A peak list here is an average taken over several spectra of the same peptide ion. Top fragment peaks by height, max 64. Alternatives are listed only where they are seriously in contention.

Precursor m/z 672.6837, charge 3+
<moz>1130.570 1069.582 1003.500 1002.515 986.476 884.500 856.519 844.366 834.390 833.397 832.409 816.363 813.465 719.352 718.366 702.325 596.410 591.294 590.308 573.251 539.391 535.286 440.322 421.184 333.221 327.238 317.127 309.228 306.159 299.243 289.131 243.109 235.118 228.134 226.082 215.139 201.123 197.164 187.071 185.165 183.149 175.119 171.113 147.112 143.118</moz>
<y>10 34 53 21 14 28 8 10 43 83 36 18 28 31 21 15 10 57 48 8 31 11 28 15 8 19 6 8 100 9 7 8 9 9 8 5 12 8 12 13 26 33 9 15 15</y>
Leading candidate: KVVIVGC[+57.0215]GAQGLN[+0.9840]QGLN[+0.9840]MR
Confidence: 95%
Chemical formula: C84H146N26O27S2; Calculated mass: 2015.0292 Da; Share of listed intensity explained: 48%; From protein: Ketol-acid reductoisomerase (NADP(+)) (ilvC, P05793); Position in protein: 39-57; Taxon: Escherichia coli; Order not fixed by the main ion series: K1-V3, C7-G8, Q10-G11, L12-N13, G15-L16
Peaks accounted for: {"306.159": "y2", "591.294": "y5", "1069.582": "b11", "175.119": "y1", "539.391": "b5", "719.352": "y6", "884.500": "b9", "813.465": "b8", "440.322": "b4", "327.238": "b3", "421.184": "y3", "702.325": "y6-NH3", "143.118": "internal GL-CO", "596.410": "b6", "299.243": "a3", "171.113": "internal GL", "309.228": "b3-H2O", "289.131": "y2-NH3", "317.127": "internal VGC[+57.0215]"}

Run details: The biological source of the sample is Escherichia coli. The method of fragmentation was HCD.